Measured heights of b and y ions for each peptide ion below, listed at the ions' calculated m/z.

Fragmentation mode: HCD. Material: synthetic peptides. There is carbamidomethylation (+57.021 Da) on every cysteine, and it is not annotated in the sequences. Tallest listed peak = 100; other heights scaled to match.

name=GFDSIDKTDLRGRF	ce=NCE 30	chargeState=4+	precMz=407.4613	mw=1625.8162
166.086 = 9 y1
205.097 = 5 b2
324.701 = 100 y5^2+
379.209 = 5 y3
382.214 = 2 y6^2+
407.563 = 5 y10^3+
432.738 = 7 y7^2+
436.574 = 7 y11^3+
474.916 = 18 y12^3+
496.785 = 25 y8^2+
554.299 = 51 y9^2+
610.841 = 17 y10^2+
654.357 = 6 y11^2+

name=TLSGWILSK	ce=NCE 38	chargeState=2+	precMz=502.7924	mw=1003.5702
147.113 = 30 y1
215.139 = 54 b2
234.145 = 85 y2
302.171 = 3 b3
323.700 = 1 y5^2+
347.229 = 100 y3
359.193 = 1 b4
460.313 = 40 y4
545.272 = 1 b5
646.392 = 11 y5
703.414 = 20 y6
790.446 = 83 y7
903.530 = 4 y8

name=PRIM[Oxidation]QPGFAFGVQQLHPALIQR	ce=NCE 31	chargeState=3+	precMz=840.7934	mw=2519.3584
175.119 = 12 y1
303.178 = 3 y2
349.221 = 4 y6^2+
370.200 = 2 b6^2+
398.710 = 2 b7^2+
416.262 = 5 y3
417.751 = 11 y7^2+
472.245 = 4 b8^2+
474.293 = 2 y8^2+
507.763 = 8 b9^2+
514.281 = 3 b4
538.322 = 3 y9^2+
581.297 = 6 b10^2+
600.383 = 2 y5
602.352 = 4 y10^2+
609.808 = 16 b11^2+
642.339 = 6 b5
659.342 = 7 b12^2+
680.396 = 7 y12^2+
697.436 = 100 y6
723.372 = 8 b13^2+
753.931 = 3 y13^2+
787.401 = 14 b14^2+
796.413 = 5 b7
834.494 = 47 y7
843.943 = 9 b15^2+
912.472 = 15 b16^2+
940.021 = 3 y17^2+
943.482 = 6 b8
947.578 = 16 y8
1014.519 = 10 b9
1053.059 = 4 b19^2+
1075.637 = 13 y9
1109.601 = 3 b20^2+
1161.587 = 7 b10
1203.696 = 11 y10
1218.609 = 8 b11
1317.677 = 10 b12
1359.786 = 4 y12
1445.736 = 3 b13
1686.878 = 6 b15

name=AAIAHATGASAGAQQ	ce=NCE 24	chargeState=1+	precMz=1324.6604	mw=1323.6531
464.262 = 14 b5
535.299 = 34 b6
636.346 = 51 b7
693.368 = 17 b8
764.405 = 64 b9
790.369 = 14 y9
851.437 = 30 b10
861.406 = 35 y10
922.474 = 38 b11
979.496 = 27 b12
998.465 = 40 y11
1050.533 = 59 b13
1069.502 = 22 y12
1178.591 = 100 b14

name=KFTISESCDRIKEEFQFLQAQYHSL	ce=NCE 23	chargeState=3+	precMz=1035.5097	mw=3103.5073
110.071 = 19 imm(H)
276.171 = 26 b2
356.193 = 94 y3
490.302 = 30 b4
519.256 = 37 y4
647.315 = 22 y5
706.377 = 14 b6
718.352 = 53 y6
733.377 = 42 b12^2+
797.898 = 35 b13^2+
820.391 = 18 y13^2+
846.410 = 54 y7
862.420 = 67 b14^2+
935.954 = 43 b15^2+
959.495 = 35 y8
999.983 = 100 b16^2+
1019.031 = 42 y16^2+
1068.467 = 33 b9
1073.517 = 77 b17^2+
1106.563 = 45 y9
1130.059 = 74 b18^2+
1194.089 = 58 b19^2+
1200.076 = 22 y19^2+
1229.607 = 29 b20^2+
1293.636 = 37 b21^2+
1308.113 = 35 y21^2+
1364.655 = 24 y22^2+
1375.168 = 68 b22^2+
1415.179 = 30 y23^2+

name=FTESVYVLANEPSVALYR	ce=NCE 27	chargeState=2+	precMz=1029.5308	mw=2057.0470
175.119 = 7 y1
249.123 = 8 b2
338.182 = 10 y2
378.166 = 5 b3
451.266 = 8 y3
465.198 = 8 b4
522.303 = 16 y4
564.266 = 8 b5
621.372 = 2 y5
708.404 = 2 y6
727.330 = 12 b6
805.457 = 67 y7
826.398 = 8 b7
934.499 = 26 y8
939.482 = 4 b8
1010.519 = 3 b9
1048.542 = 65 y9
1119.579 = 98 y10
1232.663 = 100 y11
1253.605 = 7 b11
1331.732 = 44 y12
1494.795 = 62 y13
1593.864 = 5 y14
1680.896 = 4 y15